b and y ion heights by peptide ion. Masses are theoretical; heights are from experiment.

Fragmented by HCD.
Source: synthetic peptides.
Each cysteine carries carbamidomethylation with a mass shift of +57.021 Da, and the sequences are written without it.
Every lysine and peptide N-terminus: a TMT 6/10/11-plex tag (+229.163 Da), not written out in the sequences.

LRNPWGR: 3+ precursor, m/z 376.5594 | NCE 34
175.119=35.0% y1
232.140=54.0% y2
250.181=86.0% b2²⁺
258.140=60.0% y4²⁺
307.203=44.0% b3²⁺
315.161=1.0% y5²⁺
343.254=26.0% b1
355.729=10.0% b4²⁺
393.212=7.0% y6²⁺
418.220=66.0% y3
448.769=12.0% b5²⁺
477.280=28.0% b6²⁺
499.355=14.0% b2
515.273=100.0% y4
613.398=2.0% b3
629.315=18.0% y5

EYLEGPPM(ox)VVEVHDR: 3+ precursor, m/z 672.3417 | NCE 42
175.119=59.0% y1
214.106=4.0% y3²⁺
263.640=2.0% y4²⁺
290.146=11.0% y2
359.213=64.0% b1
377.696=1.0% y6²⁺
427.205=16.0% y3
522.276=100.0% b2
526.273=28.0% y4
549.274=2.0% y9²⁺
597.800=1.0% y10²⁺
635.360=61.0% b3
655.316=19.0% y5
754.384=24.0% y6
764.403=37.0% b4
821.424=87.0% b5
853.453=15.0% y7
863.440=2.0% b13²⁺
918.477=2.0% b6
1000.488=1.0% y8
1015.530=1.0% b7
1097.541=2.0% y9

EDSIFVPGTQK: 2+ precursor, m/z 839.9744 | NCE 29
359.213=6.0% b1
376.276=8.0% y1
474.240=24.0% b2
504.334=4.0% y2
561.272=11.0% b3
605.382=2.0% y3
662.403=3.0% y4
674.356=19.0% b4
759.456=100.0% y5
821.424=42.0% b5
858.525=14.0% y6
920.493=61.0% b6
1005.593=14.0% y7
1074.567=1.0% b8
1118.677=3.0% y8
1175.615=1.0% b9
1205.709=8.0% y9
1303.673=1.0% b10
1320.736=3.0% y10